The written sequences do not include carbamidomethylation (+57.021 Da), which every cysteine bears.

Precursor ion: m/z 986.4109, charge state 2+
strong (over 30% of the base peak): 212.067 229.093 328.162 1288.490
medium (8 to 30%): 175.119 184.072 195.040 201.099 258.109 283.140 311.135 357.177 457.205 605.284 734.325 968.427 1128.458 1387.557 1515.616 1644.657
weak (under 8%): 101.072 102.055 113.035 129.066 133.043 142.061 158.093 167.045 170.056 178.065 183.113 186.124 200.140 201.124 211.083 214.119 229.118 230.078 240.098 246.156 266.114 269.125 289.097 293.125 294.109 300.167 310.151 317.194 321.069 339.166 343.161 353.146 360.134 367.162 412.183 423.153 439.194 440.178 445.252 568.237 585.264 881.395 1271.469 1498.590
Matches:
* NNVEQVCCSFECQAAR - secure, 99%
Modified residues: only the fixed ones
Elemental formula: C77H122N26O29S3
Theoretical neutral mass: 1970.8033 Da
Error: +2.0 ppm
Intensity explained: 84%
Backbone bonds with an ion: 14 of 15
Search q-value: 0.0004
Order not shown by the fragments: none
Fragment ions:
101.072  imm Q
102.055  imm E
133.043  imm C(cam)
158.093  y1-NH3
175.119  y1
186.124  internal NV-CO
201.099  a2
201.124  internal VE-CO
211.083  b2-H2O
212.067  b2-NH3
214.119  internal NV
229.093  b2
229.118  internal VE
240.098  internal EQ-H2O
246.156  y2
258.109  internal EQ
289.097  internal CQ
300.167  a3
310.151  b3-H2O
311.135  b3-NH3
317.194  y3
321.069  internal CC
328.162  b3
339.166  internal VEQ-H2O
343.161  internal NVE
357.177  internal VEQ
360.134  internal CQA
439.194  b4-H2O
440.178  b4-NH3
445.252  y4
457.205  b4
568.237  b5-NH3
585.264  b5
605.284  y5
734.325  y6
881.395  y7
968.427  y8
1128.458  y9
1271.469  y10-NH3
1288.490  y10
1387.557  y11
1498.590  y12-NH3
1515.616  y12
1644.657  y13

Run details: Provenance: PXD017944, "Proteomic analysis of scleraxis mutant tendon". Species: Mus musculus. Sample conditions: material: plantaris tendon; genotype: scleraxis mutant; treatment: mechanical overload; time: 14 days overload; extract: 4 M guanidine-HCl soluble fraction. Peptides were produced with trypsin as the protease. The mass spectrometer used for acquisition was Q Exactive.